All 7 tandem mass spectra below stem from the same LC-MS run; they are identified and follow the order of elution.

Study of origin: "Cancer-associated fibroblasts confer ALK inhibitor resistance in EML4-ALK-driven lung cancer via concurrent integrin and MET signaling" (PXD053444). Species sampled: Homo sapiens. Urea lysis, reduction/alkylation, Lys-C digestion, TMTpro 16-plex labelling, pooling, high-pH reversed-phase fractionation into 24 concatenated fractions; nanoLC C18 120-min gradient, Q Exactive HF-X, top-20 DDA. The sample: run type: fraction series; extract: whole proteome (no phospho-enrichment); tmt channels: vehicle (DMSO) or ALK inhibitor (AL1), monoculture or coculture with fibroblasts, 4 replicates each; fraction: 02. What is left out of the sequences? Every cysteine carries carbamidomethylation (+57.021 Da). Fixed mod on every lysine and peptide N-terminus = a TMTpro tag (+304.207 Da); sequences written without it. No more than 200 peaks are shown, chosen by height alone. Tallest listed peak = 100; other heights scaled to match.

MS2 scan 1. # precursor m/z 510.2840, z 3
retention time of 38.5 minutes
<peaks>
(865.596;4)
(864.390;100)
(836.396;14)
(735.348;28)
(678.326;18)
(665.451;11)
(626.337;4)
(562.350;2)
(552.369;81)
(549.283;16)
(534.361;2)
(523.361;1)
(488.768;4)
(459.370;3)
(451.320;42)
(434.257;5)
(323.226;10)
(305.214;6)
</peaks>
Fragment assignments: whole tag 305.214, b1 434.257, y1 451.320, y2-H2O 534.361, b2 549.283, y2 552.369, y3 665.451, b3 678.326, b4 735.348, a5 836.396, b5 864.390
Proposed sequence: EDEGEITK
Confidence in the match: near certain
Modified residues: only the fixed ones; Calculated monoisotopic mass: 1527.8277 Da; Mass error: +1.6 ppm; Protein's organism: Homo sapiens; Precursor neutral mass: 1527.830 Da

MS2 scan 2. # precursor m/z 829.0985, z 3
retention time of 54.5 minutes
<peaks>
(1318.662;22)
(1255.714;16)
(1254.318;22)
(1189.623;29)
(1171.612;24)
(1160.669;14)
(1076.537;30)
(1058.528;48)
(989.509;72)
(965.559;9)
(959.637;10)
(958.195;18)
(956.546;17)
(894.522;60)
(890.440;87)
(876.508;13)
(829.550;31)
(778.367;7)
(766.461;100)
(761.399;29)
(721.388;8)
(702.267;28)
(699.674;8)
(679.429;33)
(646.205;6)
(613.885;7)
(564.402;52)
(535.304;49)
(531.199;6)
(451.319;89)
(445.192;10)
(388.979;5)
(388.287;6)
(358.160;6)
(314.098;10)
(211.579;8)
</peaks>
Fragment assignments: internal EEV 358.160, internal EEVS 445.192, y1 451.319, b2 535.304, y2 564.402, y3 679.429, b4 761.399, y4 766.461, y5-H2O 876.508, b5 890.440, y5 894.522, y6 965.559, b6 989.509, b7-H2O 1058.528, b7 1076.537, b8-H2O 1171.612, b8 1189.623, b9 1318.662
Proposed sequence: TEPEEVSIEDSAQSDLK
Confidence in the match: near certain
Modified residues: only the fixed ones; Calculated monoisotopic mass: 2484.2728 Da; Mass error: +0.3 ppm; Protein's organism: Homo sapiens; Precursor neutral mass: 2484.274 Da

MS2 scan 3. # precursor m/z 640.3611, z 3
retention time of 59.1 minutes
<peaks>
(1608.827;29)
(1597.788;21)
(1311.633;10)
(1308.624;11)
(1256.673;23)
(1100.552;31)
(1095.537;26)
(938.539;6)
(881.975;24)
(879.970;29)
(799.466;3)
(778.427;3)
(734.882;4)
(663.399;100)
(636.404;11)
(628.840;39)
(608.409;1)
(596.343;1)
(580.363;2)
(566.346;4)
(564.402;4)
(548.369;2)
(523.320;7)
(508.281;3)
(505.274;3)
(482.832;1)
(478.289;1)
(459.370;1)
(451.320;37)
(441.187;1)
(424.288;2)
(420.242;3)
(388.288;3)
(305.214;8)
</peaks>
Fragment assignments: whole tag 305.214, a1 424.288, y1 451.320, b5++ 478.289, b2 523.320, y2 566.346, a3 608.409, b7++ 628.840, b3 636.404, y3 663.399, b9++ 734.882, y4 778.427, b4 799.466, b5-NH3 938.539, b7 1256.673
Proposed sequence: FAIYRWDPDK
Confidence in the match: near certain
Modified residues: only the fixed ones; Calculated monoisotopic mass: 1918.0598 Da; Mass error: +0.9 ppm; Protein's organism: Homo sapiens; Precursor neutral mass: 1918.061 Da

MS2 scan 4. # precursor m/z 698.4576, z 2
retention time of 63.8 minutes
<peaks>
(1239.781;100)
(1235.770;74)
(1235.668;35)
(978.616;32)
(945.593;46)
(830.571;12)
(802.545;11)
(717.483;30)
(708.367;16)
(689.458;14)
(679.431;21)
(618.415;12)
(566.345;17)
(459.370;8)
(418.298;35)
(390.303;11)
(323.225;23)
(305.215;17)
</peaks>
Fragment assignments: whole tag 305.215, a1 390.303, b1 418.298, y2 566.345, b3 618.415, y3 679.431, p-H2O++ 689.458, b4 717.483, b5 830.571, b6 945.593, y6 978.616
Proposed sequence: LSLVLDK
Confidence in the match: near certain
Modified residues: only the fixed ones; Calculated monoisotopic mass: 1394.8994 Da; Mass error: +0.9 ppm; Protein's organism: Homo sapiens; Precursor neutral mass: 1394.901 Da

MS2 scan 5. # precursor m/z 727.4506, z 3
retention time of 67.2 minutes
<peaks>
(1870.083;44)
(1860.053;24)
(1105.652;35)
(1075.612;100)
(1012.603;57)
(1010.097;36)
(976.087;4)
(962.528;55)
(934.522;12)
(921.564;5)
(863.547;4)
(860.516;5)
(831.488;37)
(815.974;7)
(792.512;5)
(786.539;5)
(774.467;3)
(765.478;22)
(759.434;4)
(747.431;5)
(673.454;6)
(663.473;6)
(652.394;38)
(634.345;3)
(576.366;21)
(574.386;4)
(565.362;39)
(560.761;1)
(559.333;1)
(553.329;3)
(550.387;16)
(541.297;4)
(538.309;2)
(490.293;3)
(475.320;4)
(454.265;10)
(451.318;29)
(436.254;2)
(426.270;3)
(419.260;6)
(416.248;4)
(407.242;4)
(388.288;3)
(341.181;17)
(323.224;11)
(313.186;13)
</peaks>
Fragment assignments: b1 419.260, y1 451.318, b2 490.293, y2 550.387, b8++ 559.333, b4 634.345, y9-NH3++ 652.394, y3 663.473, b5 747.431, b12++ 759.434, y11-NH3++ 765.478, y4 792.512, b13++ 815.974, b6 860.516, y5 863.547
Proposed sequence: NAGSLLTRSLAEIVK
Confidence in the match: near certain
Modified residues: only the fixed ones; Calculated monoisotopic mass: 2179.3185 Da; Mass error: +5.2 ppm; Protein's organism: Homo sapiens; Precursor neutral mass: 2179.330 Da

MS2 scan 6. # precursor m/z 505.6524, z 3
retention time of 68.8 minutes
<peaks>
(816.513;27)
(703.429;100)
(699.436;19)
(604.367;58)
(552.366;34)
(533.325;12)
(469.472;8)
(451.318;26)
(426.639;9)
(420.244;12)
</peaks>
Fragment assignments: b1 420.244, y1 451.318, b2 533.325, y2 552.366, b3 604.367, y3 699.436, b4 703.429, b5 816.513
Proposed sequence: DIAVLFTK
Confidence in the match: near certain
Modified residues: only the fixed ones; Calculated monoisotopic mass: 1513.9365 Da; Mass error: -0.8 ppm; Protein's organism: Homo sapiens; Precursor neutral mass: 1513.935 Da

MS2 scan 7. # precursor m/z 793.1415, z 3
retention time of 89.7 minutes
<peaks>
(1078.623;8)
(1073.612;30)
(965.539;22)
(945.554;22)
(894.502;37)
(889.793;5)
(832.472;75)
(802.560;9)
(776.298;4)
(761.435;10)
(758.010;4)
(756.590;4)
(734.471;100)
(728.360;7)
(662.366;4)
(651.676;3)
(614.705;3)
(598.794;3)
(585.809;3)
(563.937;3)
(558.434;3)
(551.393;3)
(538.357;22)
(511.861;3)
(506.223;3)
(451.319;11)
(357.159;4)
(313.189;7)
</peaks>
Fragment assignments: internal ALQ 313.189, internal CPV 357.159, y1 451.319, b3 662.366, y4 734.471, b4 761.435, b5 832.472, y5 894.502, b6 945.554, y6 965.539, b7 1073.612, y7 1078.623
Proposed sequence: LEDVALQILLACPVSK
Confidence in the match: near certain
Modified residues: only the fixed ones; Calculated monoisotopic mass: 2376.3947 Da; Mass error: +3.3 ppm; Protein's organism: Homo sapiens; Precursor neutral mass: 2376.403 Da